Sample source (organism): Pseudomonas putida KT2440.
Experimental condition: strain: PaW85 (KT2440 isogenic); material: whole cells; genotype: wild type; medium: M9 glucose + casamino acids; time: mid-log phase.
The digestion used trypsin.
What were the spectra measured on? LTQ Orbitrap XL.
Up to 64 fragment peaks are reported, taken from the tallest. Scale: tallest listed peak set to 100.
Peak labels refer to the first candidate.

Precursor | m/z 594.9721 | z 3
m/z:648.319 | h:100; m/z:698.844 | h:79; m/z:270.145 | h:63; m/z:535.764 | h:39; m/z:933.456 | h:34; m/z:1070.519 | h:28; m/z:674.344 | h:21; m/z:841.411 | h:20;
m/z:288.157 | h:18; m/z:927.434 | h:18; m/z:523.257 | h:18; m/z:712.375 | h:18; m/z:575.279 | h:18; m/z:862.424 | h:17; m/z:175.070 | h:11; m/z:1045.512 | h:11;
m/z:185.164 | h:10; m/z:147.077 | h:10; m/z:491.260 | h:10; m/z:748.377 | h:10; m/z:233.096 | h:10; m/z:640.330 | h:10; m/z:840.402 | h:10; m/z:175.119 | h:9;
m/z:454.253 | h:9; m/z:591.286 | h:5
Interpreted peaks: a2 at 147.077, b2 at 175.070, y1 at 175.119, b3-H2O at 270.145, b3 at 288.157, y5 at 491.260, y10(2+) at 535.764, y12(2+) at 648.319, y13(2+) at 698.844, y14(2+) at 748.377, y8 at 862.424, y9 at 933.456, y10 at 1070.519
Best match: SSLVTPQHAEELSTGAR
ID confidence: 99%
Molecular formula: C74H123N23O28; Precursor error: +2.1 ppm; Bond coverage: 9 of 16; Precursor neutral mass: 1781.894 Da